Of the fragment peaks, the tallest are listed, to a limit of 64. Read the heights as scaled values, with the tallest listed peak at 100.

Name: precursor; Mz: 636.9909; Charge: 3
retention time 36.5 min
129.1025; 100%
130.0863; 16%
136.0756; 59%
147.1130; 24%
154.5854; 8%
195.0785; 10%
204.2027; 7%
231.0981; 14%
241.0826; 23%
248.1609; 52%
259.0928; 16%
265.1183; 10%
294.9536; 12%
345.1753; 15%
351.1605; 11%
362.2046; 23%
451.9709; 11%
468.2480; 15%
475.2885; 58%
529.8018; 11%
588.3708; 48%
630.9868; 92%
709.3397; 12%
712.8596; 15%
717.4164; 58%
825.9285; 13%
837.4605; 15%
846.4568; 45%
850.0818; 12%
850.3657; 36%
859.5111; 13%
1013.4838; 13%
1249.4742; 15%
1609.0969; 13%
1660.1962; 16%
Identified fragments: y1-18 at 129.1025 | y1-17 at 130.0863 | immonium Y at 136.0756 | y1 at 147.1130 | a2 at 231.0981 | b2-18 at 241.0826 | y2 at 248.1609 | b2 at 259.0928 | y3-17 at 345.1753 | y3 at 362.2046 | b4-18 at 468.2480 | y4 at 475.2885 | y5 at 588.3708 | parent-18^3 at 630.9868 | y6 at 717.4164 | y7 at 846.4568
Assignment: EEKVREEYEEILNTK (very strong, 99%)
Chemical formula: C82H133N21O31
Mass error: +1.7 ppm
Share of listed intensity explained: 72%
Bonds covered: 8 of 14
Protein match: Akirin-2 (AKIRIN2, Q53H80)
Protein positions: 160-174
Organism: Homo sapiens
Measured neutral mass: 1907.951 Da

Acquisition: In terms of species, the sample is from Homo sapiens. The protein sample was treated with trypsin for digestion. MS2 fragmentation method: HCD.